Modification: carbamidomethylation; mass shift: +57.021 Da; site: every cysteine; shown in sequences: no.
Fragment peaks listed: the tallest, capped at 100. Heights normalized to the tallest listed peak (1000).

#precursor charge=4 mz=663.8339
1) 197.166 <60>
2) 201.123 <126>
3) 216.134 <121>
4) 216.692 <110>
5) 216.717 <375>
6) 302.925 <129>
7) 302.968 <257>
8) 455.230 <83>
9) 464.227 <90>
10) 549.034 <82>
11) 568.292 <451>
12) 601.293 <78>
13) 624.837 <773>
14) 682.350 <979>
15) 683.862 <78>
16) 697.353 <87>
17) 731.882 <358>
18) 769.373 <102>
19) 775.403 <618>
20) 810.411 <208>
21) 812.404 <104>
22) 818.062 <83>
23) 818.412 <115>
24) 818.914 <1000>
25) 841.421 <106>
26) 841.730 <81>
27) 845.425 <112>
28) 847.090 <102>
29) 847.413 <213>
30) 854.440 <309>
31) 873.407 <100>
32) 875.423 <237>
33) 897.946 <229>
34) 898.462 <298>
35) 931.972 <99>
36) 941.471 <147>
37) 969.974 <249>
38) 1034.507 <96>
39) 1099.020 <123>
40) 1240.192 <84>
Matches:
- ISKQQEGSSASSVDLGQMFINNRR	0.99
Modified residues: none
Formula: C109H182N36O39S
Calculated mass: 2651.3086 Da
Intensity explained: 70%
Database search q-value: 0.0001
Protein's organism: Homo sapiens
Neutral mass: 2651.306 Da
Order not fixed by the main ion series: K3-Q5, G16-R24
Peak identities:
201.123 b2
216.134 SK internal
455.230 y11+++
464.227 b9-H2O++
568.292 y9++
624.837 y10++
682.350 y11++
697.353 b6-NH3
731.882 y12++
775.403 y13++
810.411 y14-NH3++
818.062 y22+++
818.914 y14++
841.421 b8-NH3
845.425 y15-H2O++
847.090 y23+++
854.440 y15++
897.946 y16++
941.471 y17++
969.974 y18++
1034.507 y19++

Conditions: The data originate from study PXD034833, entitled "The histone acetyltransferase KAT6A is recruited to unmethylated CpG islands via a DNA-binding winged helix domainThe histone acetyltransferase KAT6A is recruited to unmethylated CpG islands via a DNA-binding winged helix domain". The analysed material came from Homo sapiens. Experimental condition: strain: HEK293; material: cells; extract: FLAG immunoprecipitation. Enzyme used for proteolysis: trypsin. Instrument = Q Exactive HF; fragmentation = HCD.